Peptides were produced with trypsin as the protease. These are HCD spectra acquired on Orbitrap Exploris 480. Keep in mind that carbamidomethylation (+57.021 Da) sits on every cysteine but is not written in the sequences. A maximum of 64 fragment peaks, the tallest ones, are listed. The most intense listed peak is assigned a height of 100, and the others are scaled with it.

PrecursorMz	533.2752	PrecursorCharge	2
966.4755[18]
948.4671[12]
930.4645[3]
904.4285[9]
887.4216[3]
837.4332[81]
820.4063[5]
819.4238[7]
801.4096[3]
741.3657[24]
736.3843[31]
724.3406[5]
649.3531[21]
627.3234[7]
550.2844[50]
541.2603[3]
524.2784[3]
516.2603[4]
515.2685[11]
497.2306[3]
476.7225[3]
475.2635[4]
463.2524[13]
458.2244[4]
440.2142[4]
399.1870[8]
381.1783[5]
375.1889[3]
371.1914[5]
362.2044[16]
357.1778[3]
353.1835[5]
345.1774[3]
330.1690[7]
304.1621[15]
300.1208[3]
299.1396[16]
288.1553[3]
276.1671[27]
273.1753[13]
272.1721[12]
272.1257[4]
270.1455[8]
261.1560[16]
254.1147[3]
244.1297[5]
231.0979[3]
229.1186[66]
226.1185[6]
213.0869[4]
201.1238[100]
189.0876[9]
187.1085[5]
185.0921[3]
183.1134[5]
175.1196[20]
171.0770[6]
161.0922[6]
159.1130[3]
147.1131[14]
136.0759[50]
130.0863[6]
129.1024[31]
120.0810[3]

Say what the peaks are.
147.1131 y1+ +K, 261.1560 y2+ +N, 362.2044 y3+ +T, 463.2524 y4+ +T, 550.2844 y5+ +S, 649.3531 y6+ +V, 736.3843 y7+ +S, 837.4332 y8+ +T, 966.4755 y9+ +E, 229.1186 b2+ +VE, 330.1690 b3+ +T, 129.1024 y1-H2O+, 130.0863 y1-NH3+, 244.1297 y2-NH3+, 345.1774 y3-NH3+, 819.4238 y8-H2O+, 820.4063 y8-NH3+, 948.4671 y9-H2O+, 399.1870 b4-H2O+, 201.1238 a2+, 159.1130 int. SV-CO, 161.0922 int. TS-CO, 171.0770 int. TS-H2O, 187.1085 int. SV, 189.0876 int. TS, 213.0869 int. ET-H2O, 231.0979 int. ET, 270.1455 int. TSV-H2O, 288.1553 int. TSV, 375.1889 int. TSVS

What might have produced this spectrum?
VETSVSTTNK
Reliability: 99%

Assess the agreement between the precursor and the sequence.
The deviation from the calculated m/z of 533.2748 is +0.8 ppm.

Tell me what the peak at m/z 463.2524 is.
That's y4+ at m/z 463.2524, in other words the last 4 residues (TTNK), charge 1+.